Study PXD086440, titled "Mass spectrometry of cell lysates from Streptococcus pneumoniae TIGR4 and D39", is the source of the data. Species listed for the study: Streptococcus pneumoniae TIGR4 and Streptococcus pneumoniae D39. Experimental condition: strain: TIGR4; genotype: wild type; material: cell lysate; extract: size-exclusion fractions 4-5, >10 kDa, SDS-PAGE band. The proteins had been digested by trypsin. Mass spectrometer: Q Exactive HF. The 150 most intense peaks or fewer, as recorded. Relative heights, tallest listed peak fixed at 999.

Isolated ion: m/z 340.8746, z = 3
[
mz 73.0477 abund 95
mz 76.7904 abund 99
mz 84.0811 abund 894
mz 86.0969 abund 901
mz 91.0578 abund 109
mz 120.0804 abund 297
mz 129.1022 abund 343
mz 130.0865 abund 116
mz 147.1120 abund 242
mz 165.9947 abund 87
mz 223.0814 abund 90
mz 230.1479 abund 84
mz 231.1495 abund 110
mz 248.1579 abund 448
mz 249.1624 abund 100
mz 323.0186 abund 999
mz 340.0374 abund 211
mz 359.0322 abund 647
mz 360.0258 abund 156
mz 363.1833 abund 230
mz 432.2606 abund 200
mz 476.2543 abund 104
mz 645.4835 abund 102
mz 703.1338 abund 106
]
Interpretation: KVGFLLDTK (confidence 99%)
Chemical formula: C48H81N11O13 | Mass error: +0.4 ppm | Bond coverage: 4 of 8 | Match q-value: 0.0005 | From protein: Pyruvate kinase (pyk, A0A0H2ZQE0) | Residues: 82-90 | Residues whose order the peaks leave open: K1-F4
Matched peaks:
y(1) +K 147.1120
y(2) +T 248.1579
y(3) +D 363.1833
b(4) 432.2606
y(1)-H2O 129.1022
y(1)-NH3 130.0865
y(2)-H2O 230.1479
imm. K-NH3 84.0811
imm. L/I 86.0969
imm. F 120.0804
y(2) 13C 249.1624